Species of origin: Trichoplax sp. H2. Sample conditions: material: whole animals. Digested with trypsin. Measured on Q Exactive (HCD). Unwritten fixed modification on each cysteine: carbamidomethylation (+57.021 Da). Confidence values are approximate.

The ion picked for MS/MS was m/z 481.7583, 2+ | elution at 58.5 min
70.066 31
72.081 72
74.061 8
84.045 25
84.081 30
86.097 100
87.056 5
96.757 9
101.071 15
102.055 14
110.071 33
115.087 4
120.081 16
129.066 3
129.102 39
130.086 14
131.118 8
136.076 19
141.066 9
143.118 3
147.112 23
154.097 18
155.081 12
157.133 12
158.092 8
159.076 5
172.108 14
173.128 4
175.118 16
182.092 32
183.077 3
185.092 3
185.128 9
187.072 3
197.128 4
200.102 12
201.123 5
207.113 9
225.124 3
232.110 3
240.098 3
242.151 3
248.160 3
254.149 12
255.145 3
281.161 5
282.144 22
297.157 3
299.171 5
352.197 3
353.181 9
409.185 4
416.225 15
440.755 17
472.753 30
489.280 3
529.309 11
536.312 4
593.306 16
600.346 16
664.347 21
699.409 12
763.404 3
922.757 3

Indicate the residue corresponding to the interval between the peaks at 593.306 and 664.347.
That is a gap of 71.041, so it matches alanine (A) (residue mass 71.037).

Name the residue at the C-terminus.
R = arginine.

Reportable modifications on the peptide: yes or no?
Yes, the peptide carries oxidation on M7.

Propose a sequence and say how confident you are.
{"QAVALAM[+15.9949]SR": "secure, 99%"}

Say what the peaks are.
immonium V: 72.081
immonium Q-NH3: 84.045
immonium L/I: 86.097
a1: 101.071
internal-AL-CO: 157.133
y1-NH3: 158.092
a2: 172.108
y1: 175.118
b2-H2O: 182.092
b2-NH3: 183.077
internal-AL: 185.128
b2: 200.102
internal-AVA: 242.151
b3-H2O: 281.161
b3-NH3: 282.144
y5 2+: 297.157
b3: 299.171
b4-H2O: 352.197
b4-NH3: 353.181
y3: 409.185
y4-CH4SO: 416.225
precursor-H2O 2+: 472.753
y5-CH4SO: 529.309
b6-H2O: 536.312
y5: 593.306
y6-CH4SO: 600.346
y6: 664.347
y7-CH4SO: 699.409
y7: 763.404

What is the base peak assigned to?
For m/z 86.097, the assignment is immonium L/I: the immonium ion of leucine or isoleucine.

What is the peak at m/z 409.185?
For m/z 409.185, the assignment is y3: the last 3 residues (MSR), charge 1+.

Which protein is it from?
Proteasome subunit beta (TRIADDRAFT_37861, B3RZQ4, Trichoplax adhaerens), residues 187 to 195.